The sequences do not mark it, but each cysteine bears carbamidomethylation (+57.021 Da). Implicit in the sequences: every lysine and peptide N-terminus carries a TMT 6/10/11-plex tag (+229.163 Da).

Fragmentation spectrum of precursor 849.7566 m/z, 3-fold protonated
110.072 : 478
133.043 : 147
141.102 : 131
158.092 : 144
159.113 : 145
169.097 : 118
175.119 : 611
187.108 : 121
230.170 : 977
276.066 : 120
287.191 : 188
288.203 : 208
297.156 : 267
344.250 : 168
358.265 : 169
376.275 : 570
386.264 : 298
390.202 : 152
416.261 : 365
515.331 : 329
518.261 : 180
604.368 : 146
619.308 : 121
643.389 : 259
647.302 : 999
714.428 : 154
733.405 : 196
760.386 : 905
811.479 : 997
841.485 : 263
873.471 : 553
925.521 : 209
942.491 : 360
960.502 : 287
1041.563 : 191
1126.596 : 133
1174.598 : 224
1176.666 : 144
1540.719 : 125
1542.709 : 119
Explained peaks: 647.302 b3 | 811.479 y7 | 230.170 cleaved tag | 760.386 b4 | 175.119 y1 | 873.471 b5 | 416.261 y3 | 942.491 b6-H2O | 515.331 y4 | 960.502 b6 | 297.156 int(PAQ) | 643.389 y5 | 1174.598 b8 | 925.521 y8 | 288.203 y2 | 1041.563 b7-H2O | 518.261 b2 | 714.428 y6 | 390.202 b1 | 133.043 imm C(cam) | 159.113 int(SV-CO) | 158.092 y1-NH3 | 1126.596 y10 | 141.102 int(PA-CO) | 187.108 int(SV) | 619.308 a3 | 276.066 int(DC) | 169.097 int(PA)
Possible peptides:
- CQEILSVDCSSNNPAQVQLR (prob. 99%)
Mods: only the fixed ones
Elemental formula: C101[13C]4H176N31[15N]O37S2
Monoisotopic mass: 2546.2420 Da
Matched intensity: 77%
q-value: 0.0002

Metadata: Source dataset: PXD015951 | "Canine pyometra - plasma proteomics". This sample is of Canis lupus familiaris origin. The sample: material: blood plasma. The digestion used trypsin. The mass spectrometer was Q Exactive Plus.